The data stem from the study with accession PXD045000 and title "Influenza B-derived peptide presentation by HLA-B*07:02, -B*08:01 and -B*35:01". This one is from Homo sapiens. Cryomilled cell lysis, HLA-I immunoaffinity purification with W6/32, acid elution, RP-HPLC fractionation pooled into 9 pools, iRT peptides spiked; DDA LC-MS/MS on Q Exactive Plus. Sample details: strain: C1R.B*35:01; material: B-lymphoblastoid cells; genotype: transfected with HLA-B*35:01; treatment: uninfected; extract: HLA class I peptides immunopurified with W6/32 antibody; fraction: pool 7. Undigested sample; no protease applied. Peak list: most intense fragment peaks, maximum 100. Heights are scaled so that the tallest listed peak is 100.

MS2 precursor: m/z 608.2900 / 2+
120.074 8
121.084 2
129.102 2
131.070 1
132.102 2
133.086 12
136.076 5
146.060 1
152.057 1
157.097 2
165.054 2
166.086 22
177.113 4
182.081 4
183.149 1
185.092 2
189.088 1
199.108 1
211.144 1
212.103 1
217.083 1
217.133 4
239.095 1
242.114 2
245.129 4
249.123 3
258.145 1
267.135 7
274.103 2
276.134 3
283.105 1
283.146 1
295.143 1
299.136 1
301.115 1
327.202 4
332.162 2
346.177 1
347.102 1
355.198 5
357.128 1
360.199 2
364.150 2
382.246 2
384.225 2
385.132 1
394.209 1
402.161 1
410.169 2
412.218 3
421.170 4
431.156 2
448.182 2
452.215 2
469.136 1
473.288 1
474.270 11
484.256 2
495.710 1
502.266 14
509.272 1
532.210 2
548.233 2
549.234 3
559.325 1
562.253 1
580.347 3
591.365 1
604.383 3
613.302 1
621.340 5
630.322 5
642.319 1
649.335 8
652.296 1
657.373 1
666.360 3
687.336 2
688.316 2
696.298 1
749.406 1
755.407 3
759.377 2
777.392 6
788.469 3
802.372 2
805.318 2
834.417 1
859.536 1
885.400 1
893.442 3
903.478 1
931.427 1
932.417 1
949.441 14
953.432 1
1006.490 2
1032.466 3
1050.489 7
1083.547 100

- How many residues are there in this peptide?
  11 residues.

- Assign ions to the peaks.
  y1 +F (166.09) | y2 +T (267.14) | b2 +FP (245.13) | b3 +S (332.16) | b5 +GL (502.27) | b6 +F (649.34) | b7 +Q (777.39) | b8 +G (834.42) | b9 +D (949.44) | b10 +T (1050.49) | y2-H2O (249.12) | y3-H2O (364.15) | y4-H2O (421.17) | y5-H2O (549.23) | y6-H2O (696.30) | y9-H2O (953.43) | b5-H2O (484.26) | b7-H2O (759.38) | b9-H2O (931.43) | b9-NH3 (932.42) | a2 (217.13) | a5 (474.27) | a6 (621.34) | int(PSG) (242.11) | int(SGL) (258.15) | int(GDT) (274.10) | int(QGD) (301.12) | int(PSGL) (355.20) | int(QGDT) (402.16) | int(FQGD) (448.18) | int(PSGLFQ) (630.32)

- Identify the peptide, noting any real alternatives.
  FPSGLFQGDTF - 0.99

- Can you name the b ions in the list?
  b2, b3, b5, b6, b7, b8, b9 and b10.

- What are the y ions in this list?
  y1 and y2.

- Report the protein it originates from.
  E3 ubiquitin-protein ligase CBL (CBL, P22681), residues 169 to 179.